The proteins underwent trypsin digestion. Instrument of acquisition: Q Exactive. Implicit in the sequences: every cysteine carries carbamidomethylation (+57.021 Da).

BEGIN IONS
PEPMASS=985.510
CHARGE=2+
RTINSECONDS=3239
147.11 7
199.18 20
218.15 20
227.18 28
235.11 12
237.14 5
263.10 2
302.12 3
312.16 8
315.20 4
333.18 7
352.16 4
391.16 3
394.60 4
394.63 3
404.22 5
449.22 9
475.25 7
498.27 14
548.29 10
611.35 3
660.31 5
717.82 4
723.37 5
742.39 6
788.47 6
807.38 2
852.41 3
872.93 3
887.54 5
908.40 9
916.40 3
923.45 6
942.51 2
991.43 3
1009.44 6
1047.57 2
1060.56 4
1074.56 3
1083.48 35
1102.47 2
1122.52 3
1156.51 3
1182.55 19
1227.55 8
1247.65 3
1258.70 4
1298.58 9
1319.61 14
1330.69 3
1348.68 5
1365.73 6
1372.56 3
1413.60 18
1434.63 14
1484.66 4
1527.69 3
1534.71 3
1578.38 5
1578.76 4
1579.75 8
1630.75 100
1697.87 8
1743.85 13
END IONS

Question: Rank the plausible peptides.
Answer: IILPVDHVCAETFAADAK
Certainty: confident, 99%

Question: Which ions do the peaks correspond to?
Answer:
ion	m/z
y1	147.11
y2	218.15
y3	333.18
y4	404.22
y5	475.25
y7	723.37
y8	852.41
y9	923.45
y10	1083.48
y11	1182.55
y12	1319.61
y12 2+	660.31
y13	1434.63
y13 2+	717.82
y15	1630.75
y16	1743.85
b2	227.18
b7	788.47
b8	887.54
b9	1047.57
b11	1247.65
y15-NH3 2+	807.38
b12-H2O	1330.69
a2	199.18
int. HV	237.14
int. PVD	312.16
int. VDH	352.16
int. PVDH	449.22
int. PVDHV	548.29

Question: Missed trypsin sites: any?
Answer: The peptide contains none.

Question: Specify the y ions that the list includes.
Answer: y1, y2, y3, y4, y5, y7, y8, y9, y10, y11, y12, y13, y15 and y16.

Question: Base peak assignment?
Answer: The ion y15 gives the peak at m/z 1630.75; it corresponds to the last 15 residues (PVDHVCAETFAADAK), charge 1+.